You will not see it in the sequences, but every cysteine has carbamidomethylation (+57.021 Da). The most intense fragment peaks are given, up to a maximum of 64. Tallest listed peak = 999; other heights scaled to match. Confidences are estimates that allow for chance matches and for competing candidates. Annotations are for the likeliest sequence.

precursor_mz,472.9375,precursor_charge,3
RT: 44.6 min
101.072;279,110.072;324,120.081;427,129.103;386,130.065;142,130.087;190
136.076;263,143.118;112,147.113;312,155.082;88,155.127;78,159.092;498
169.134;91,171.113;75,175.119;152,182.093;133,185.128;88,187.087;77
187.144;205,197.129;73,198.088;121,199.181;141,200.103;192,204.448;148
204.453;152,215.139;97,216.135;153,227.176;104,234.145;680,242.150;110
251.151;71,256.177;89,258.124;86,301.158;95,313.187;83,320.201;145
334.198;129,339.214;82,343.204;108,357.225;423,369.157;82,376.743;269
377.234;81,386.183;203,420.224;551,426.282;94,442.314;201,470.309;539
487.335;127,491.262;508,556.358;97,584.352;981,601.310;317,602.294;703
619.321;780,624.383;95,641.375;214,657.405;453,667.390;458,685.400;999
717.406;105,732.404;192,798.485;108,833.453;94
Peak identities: Imm-Q at 101.072, y1-H2O at 129.103, y1-NH3 at 130.087, y1 at 147.113, Imm-W at 159.092, int. TL-CO at 187.144, int. TL-H2O at 197.129, int. QA at 200.103, int. TL at 215.139, y2-H2O at 216.135, y2 at 234.145, int. LQ at 242.150, b2 at 256.177, int. AW at 258.124, y5-H2O(2+) at 301.158, int. LQA at 313.187, b6-H2O(2+) at 334.198, b3-H2O at 339.214, b6(2+) at 343.204, b3 at 357.225, int. QAW at 386.183, y3 at 420.224, a4 at 442.314, b4 at 470.309, y4 at 491.262, a5 at 556.358, b5 at 584.352, y5-H2O at 601.310, y5-NH3 at 602.294, y5 at 619.321, a6 at 657.405, b6-H2O at 667.390, b6 at 685.400, y6 at 732.404, b7 at 798.485, y7 at 833.453
Best match: RVTLNTLQAWSK
Reliability: 99%
Mods: none
Theoretical neutral mass: 1415.7885 Da
Matched intensity: 74%
From protein: Chromatin assembly factor 1 subunit B (CHAF1B, Q13112)
Protein positions: 483-494
Neutral mass: 1415.791 Da

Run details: This one is from Homo sapiens. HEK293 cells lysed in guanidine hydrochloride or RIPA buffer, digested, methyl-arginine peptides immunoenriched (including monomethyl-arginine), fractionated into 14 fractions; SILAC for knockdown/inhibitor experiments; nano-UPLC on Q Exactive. Conditions of this sample: strain: HEK293; material: cells; method: SILAC labelling; fraction: 14. Proteins were proteolysed with trypsin. Fragmentation = HCD.